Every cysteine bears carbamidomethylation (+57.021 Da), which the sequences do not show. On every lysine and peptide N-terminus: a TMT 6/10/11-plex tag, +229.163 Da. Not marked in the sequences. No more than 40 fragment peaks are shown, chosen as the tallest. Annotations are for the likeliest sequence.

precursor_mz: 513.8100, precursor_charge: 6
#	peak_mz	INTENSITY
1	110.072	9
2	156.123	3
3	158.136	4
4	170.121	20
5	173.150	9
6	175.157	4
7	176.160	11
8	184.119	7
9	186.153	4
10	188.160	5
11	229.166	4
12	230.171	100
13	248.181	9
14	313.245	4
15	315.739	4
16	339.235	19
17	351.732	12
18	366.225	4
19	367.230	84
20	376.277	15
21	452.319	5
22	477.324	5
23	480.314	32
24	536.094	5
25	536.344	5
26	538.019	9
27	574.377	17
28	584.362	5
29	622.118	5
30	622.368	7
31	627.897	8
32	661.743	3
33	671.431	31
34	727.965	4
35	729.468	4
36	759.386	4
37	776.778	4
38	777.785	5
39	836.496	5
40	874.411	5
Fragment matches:
  376.277 y1
  477.324 y2
  574.377 y3
  671.431 y4
  627.897 y7^2
  538.019 y8^3
  367.230 b1
  184.119 b1^2
  480.314 b2
  339.235 a1
  452.319 a2
  584.362 int(KPE)
  110.072 Imm-H
  230.171 intact tag
Putative peptide: HLLDNDGKDKPEKPPTK
Confidence: highly likely, 90%
Lower-ranked matches: n/a
Modifications: only the fixed ones | Chemical formula: C124[13C]20H238N29[15N]5O38 | Error: -3.1 ppm | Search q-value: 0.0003 | Source protein: Calpastatin (Cast, P51125) | Position in protein: 698-714 | Precursor neutral mass: 3076.816 Da

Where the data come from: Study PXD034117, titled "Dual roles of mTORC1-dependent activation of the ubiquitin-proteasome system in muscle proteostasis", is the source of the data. Biological source: Mus musculus. Enzyme: trypsin. Instrument = Q Exactive HF.